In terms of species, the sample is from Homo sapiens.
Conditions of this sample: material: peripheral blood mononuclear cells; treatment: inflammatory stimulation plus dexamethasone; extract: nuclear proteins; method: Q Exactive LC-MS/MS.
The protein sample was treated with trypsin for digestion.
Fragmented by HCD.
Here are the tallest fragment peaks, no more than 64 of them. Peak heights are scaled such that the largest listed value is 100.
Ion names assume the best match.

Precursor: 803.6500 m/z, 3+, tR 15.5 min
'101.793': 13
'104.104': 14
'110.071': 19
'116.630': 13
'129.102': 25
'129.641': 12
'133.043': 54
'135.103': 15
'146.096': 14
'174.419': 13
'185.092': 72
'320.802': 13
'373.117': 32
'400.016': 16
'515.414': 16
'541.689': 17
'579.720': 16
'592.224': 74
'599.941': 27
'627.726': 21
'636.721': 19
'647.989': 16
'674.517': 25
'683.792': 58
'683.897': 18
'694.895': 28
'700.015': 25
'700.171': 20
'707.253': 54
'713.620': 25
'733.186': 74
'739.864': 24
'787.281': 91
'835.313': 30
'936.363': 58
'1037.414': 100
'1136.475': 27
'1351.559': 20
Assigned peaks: 1037.41 [y(8)]; 592.22 [y(4)]; 185.09 [a(2)]; 936.36 [y(7)]; 707.25 [y(5)]; 133.04 [immonium C(cam)]; 373.12 [b(3)]; 835.31 [y(6)]; 1136.48 [y(9)]; 627.73 [b(11)-H2O^2+]; 1351.56 [y(12)]; 110.07 [immonium H]; 636.72 [b(11)^2+]
Match: DPC(+57.02)QC(+57.02)VC(+57.02)HGSAVTTQDC(+57.02)C(+57.02)PR with an M+1 precursor
Conf.: 90%
PTMs: carbamidomethylation on C3, carbamidomethylation on C5, carbamidomethylation on C7, carbamidomethylation on C17 and carbamidomethylation on C18 | Monoisotopic mass: 2406.9232 Da | Protein match: Perforin-1 (PRF1, P14222) | Neutral mass: 2407.928 Da (M+1 peak)